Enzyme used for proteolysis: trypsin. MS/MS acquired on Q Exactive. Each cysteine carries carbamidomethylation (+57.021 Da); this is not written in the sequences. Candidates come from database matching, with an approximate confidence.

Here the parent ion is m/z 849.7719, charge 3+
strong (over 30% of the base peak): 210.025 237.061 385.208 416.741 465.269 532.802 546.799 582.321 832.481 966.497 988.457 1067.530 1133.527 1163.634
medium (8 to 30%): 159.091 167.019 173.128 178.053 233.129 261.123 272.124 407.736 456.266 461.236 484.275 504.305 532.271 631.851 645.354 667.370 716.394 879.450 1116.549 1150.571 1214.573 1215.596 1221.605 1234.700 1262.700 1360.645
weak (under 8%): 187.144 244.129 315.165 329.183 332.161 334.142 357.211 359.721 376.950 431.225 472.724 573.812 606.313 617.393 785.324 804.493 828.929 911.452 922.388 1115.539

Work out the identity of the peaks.
- y4, 461.236
- y5, 532.271
- y6, 645.354
- y7, 716.394
- y8, 879.450
- y9, 966.497
- y10, 1067.530
- y11, 1214.573
- b4, 504.305
- b5, 617.393
- b6²⁺, 359.721
- b7, 832.481
- b7²⁺, 416.741
- b8²⁺, 465.269
- b9²⁺, 546.799
- b10, 1163.634
- b10²⁺, 582.321
- b11, 1262.700
- b11²⁺, 631.851
- b12²⁺, 667.370
- y3-H2O, 329.183
- y8-H2O²⁺, 431.225
- y11-CH4SO, 1150.571
- y12-CH4SO, 1221.605
- b7-H2O²⁺, 407.736
- b8-H2O²⁺, 456.266
- b10-NH3²⁺, 573.812
- a11, 1234.700
- int(PY-CO), 233.129
- int(PY), 261.123
- int(PYA), 332.161

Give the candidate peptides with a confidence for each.
* RLPHLTNPYAVAM[Oxidation]TSYALANAEK - high

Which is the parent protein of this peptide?
Complement C3 (LOC106595495, A0A1S3QRL5), residues 1180 to 1202; it is shared, with other genes numbering 3.

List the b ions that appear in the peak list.
b4, b5, b6, b7, b8, b9, b10, b11 and b12.

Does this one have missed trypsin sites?
Total missed: 1 (after R1).

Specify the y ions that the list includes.
y4, y5, y6, y7, y8, y9, y10 and y11.